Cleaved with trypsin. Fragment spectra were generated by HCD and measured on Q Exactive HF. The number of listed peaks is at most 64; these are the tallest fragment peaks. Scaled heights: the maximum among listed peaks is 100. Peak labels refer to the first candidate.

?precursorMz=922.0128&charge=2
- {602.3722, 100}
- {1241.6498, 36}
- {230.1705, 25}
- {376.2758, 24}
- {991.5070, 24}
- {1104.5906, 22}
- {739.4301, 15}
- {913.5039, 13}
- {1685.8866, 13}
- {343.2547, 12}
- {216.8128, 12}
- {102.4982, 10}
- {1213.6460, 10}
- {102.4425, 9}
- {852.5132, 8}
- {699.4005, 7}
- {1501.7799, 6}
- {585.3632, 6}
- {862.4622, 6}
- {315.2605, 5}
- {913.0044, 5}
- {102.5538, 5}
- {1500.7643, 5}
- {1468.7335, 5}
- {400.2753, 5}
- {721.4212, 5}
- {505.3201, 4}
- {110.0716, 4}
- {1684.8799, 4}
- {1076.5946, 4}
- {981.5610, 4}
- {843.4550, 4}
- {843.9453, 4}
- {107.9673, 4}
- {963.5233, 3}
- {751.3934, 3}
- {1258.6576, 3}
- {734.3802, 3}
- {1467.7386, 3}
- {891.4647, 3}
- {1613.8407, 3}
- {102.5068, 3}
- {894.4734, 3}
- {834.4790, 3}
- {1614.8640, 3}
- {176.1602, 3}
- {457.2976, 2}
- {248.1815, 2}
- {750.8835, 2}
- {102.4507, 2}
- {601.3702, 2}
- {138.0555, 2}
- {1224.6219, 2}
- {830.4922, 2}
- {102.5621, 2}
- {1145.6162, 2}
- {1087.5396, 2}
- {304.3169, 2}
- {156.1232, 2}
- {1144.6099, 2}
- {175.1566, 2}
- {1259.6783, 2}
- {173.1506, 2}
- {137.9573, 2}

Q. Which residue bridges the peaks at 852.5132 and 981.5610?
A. The match is glutamate (E): gap 129.0478, residue mass 129.0426.

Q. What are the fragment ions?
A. 602.3722 y3; 1241.6498 b9; 230.1705 whole tag; 376.2758 y1; 991.5070 b7; 1104.5906 b8; 739.4301 y4; 913.5039 p-NH3++; 343.2547 b1; 1213.6460 a9; 852.5132 y5; 699.4005 b5; 1501.7799 y11 13C; 585.3632 b4; 862.4622 b6; 315.2605 a1; 913.0044 p-H2O++; 1500.7643 y11; 1468.7335 b11 13C; 400.2753 b2; 721.4212 y4-H2O; 505.3201 y2; 110.0716 imm. H; 1076.5946 a8; 981.5610 y6; 1258.6576 y8; 734.3802 b11++; 1467.7386 b11; 457.2976 b3; 750.8835 y11++; 1224.6219 b9-NH3; 1145.6162 y7 13C; 1144.6099 y7

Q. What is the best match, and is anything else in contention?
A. [+229.1629]-LGGQNYELHPEK[+229.1629], high

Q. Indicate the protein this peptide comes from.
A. Cathepsin D (Ctsd, P24268), residues 337 to 348.

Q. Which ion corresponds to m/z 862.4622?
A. The peak at m/z 862.4622 comes from b6, that is, the first 6 residues (LGGQNY), charge 1+.